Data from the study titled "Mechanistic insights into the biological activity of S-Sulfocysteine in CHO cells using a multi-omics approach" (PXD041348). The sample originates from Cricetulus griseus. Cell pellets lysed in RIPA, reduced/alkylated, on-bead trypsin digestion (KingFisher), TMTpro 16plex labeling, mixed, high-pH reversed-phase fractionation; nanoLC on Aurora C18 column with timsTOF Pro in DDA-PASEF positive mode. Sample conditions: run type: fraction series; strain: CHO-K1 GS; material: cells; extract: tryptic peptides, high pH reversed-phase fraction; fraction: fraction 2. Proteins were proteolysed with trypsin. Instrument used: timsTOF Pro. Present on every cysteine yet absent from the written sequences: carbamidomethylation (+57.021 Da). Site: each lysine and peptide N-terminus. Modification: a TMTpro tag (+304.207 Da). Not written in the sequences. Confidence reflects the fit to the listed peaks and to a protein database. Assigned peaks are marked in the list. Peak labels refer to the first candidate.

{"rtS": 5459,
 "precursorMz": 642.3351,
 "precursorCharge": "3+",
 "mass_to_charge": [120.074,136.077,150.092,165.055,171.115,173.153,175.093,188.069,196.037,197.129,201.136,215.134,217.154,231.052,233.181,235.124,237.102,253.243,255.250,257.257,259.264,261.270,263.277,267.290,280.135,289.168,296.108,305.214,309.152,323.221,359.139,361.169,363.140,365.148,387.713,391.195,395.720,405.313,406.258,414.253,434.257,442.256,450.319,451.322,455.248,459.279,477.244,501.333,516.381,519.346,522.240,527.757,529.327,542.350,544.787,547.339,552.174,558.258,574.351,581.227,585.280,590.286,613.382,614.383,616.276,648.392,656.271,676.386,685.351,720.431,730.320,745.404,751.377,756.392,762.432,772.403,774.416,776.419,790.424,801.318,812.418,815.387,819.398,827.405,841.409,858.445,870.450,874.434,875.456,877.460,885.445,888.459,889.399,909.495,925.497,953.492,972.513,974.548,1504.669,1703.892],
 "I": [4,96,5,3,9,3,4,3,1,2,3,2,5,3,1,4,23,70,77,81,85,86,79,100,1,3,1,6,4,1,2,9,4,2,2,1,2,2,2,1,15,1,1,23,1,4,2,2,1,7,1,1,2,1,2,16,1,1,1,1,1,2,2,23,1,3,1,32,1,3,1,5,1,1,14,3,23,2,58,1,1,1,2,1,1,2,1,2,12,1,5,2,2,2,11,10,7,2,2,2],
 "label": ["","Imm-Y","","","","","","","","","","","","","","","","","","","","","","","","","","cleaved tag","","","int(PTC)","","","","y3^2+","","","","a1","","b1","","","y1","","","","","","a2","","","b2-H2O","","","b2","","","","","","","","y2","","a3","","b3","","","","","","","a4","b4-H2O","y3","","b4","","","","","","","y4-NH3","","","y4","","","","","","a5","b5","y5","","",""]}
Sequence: EIENYPTCYK
Match confidence: 0.99
Modifications: only the fixed ones
Backbone bonds with an ion: 9 of 9
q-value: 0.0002
Neutral mass: 1923.983 Da